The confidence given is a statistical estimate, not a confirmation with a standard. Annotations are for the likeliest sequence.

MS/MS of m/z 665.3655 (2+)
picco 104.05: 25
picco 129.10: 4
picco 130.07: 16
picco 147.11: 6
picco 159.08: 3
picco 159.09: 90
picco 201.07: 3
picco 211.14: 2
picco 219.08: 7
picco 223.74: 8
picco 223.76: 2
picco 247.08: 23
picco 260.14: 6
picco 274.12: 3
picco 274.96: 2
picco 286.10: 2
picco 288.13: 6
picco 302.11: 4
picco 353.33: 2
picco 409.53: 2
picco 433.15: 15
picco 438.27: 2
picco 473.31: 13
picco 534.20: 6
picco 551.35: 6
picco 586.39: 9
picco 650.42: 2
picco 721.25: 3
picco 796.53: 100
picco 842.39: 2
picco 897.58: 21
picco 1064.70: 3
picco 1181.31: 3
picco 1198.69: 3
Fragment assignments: {"M immonium": 104.05, "y1-H2O": 129.10, "y1": 147.11, "W immonium": 159.09, "int(PL)": 211.14, "a2": 219.08, "b2": 247.08, "int(WT-CO)": 260.14, "int(DW-CO)": 274.12, "int(WT)": 288.13, "int(DW)": 302.11, "b3": 433.15, "int(PLIN)": 438.27, "y4": 473.31, "b4": 534.20, "y5": 586.39, "y7": 796.53, "y8": 897.58, "y10": 1198.69}
Assignment: MDWTPLINLVK
Certainty: 99%
Competing matches: none
Mods: none; Calculated mass: 1328.7162 Da; Cleavages seen: 7 of 10; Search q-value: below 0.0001; From protein: GRAM domain-containing protein (NVIE_020640, A0A060HMD8); Location: 147-157; Taxon: Nitrososphaera viennensis; Residues whose order the peaks leave open: P5-L6, N8-V10

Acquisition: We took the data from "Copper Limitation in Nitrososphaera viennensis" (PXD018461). Sampled organism(s): Nitrososphaera viennensis EN76. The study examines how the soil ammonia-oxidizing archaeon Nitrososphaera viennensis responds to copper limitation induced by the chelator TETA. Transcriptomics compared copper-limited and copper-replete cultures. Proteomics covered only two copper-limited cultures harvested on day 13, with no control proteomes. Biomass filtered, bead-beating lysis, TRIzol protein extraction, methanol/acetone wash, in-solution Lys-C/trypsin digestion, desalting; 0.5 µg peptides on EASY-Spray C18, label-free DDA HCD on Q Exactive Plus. Sample details: strain: EN76; material: cells; treatment: copper limitation (TETA chelator); time: 13 days; extract: TRIzol protein extract. For digestion, trypsin was used. Spectra from Q Exactive Plus. The peak lists were processed by MaxQuant, which moves fragments of known charge to their 1+ m/z.